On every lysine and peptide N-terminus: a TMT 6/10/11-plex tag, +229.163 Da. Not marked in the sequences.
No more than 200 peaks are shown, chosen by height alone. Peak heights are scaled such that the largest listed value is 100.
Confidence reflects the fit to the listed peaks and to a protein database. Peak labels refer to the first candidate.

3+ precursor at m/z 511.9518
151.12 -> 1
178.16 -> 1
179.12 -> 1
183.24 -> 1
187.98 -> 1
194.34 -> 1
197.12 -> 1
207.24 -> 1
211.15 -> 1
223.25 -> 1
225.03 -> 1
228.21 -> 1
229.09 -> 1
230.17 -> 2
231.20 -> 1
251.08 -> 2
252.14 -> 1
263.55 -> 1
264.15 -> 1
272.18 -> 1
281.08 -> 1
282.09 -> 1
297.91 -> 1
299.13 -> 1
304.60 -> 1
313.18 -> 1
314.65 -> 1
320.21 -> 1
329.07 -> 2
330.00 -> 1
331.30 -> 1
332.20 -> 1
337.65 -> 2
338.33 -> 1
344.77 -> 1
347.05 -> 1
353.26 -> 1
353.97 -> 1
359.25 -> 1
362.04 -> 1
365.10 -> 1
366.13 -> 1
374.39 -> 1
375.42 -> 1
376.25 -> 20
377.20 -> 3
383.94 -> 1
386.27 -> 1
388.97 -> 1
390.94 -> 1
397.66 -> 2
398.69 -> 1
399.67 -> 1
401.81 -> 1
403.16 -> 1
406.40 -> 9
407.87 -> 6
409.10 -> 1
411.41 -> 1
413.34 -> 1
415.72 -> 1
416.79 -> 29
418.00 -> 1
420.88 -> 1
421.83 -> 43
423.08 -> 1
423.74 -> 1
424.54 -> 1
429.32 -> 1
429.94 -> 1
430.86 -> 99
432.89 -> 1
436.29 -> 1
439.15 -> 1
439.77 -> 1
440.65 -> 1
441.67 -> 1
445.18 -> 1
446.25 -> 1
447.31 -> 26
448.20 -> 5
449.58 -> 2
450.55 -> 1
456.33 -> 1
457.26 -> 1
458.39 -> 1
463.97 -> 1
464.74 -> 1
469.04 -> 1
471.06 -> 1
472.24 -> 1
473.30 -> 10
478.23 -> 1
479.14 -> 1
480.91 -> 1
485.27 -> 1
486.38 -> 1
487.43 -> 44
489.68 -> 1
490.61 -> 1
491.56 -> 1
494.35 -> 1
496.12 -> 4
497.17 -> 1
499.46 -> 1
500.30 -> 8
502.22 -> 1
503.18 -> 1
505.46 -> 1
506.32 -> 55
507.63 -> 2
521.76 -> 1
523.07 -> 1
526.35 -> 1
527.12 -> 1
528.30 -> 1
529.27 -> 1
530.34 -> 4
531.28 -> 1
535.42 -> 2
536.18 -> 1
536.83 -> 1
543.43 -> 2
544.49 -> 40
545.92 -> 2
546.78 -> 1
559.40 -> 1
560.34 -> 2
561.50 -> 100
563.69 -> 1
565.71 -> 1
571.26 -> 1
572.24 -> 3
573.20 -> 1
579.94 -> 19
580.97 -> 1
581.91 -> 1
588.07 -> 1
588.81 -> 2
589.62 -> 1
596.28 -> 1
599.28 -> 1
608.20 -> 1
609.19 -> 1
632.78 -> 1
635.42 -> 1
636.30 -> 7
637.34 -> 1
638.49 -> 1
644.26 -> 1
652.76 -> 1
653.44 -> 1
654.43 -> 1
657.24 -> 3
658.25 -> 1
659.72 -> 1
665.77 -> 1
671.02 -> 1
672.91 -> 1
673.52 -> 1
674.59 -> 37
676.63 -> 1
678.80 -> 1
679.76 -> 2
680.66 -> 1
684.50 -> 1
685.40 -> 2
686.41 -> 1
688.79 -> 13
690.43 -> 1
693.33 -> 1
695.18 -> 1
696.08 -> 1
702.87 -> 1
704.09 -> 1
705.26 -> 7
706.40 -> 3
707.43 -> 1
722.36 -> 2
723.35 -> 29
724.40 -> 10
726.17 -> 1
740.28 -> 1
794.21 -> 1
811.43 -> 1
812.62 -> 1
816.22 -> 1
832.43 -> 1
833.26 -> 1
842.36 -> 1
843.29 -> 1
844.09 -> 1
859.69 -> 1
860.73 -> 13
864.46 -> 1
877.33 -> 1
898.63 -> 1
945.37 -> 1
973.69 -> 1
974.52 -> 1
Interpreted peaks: 376.25 [y1 +K], 447.31 [y2 +A], 561.50 [y3 +N], 674.59 [y4 +L], 337.65 [y4++], 406.40 [y5++ +H], 588.81 [y8++ +NYS], 473.30 [b2 +EN], 636.30 [b3 +Y], 723.35 [b4 +S], 430.86 [b5++ +H], 487.43 [b6++ +L], 544.49 [b7++ +N], 579.94 [b8++ +A], 543.43 [y3-H2O], 705.26 [b4-H2O], 421.83 [b5-H2O++], 535.42 [b7-H2O++], 506.32 [p-H2O+++], 377.20 [y1 13C], 448.20 [y2 13C], 637.34 [b3 13C], 706.40 [b4-H2O 13C], 724.40 [b4 13C]
Best hit: ENYSHLNAK 99%
Error: -1.1 ppm; Backbone bonds with an ion: 8 of 8; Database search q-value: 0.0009; Protein: PHD finger protein 20-like protein 1 (PHF20L1, A8MW92); Residues whose order the peaks leave open: none

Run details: Sampled organism(s): Homo sapiens. Sample conditions: material: nuclear lysate; extract: streptavidin enrichment of biotin-tagged chromatin proteins. The proteins underwent trypsin digestion. Fragment spectra were generated by CID and measured on LTQ Orbitrap. Fragment m/z values are accurate only to about 0.5.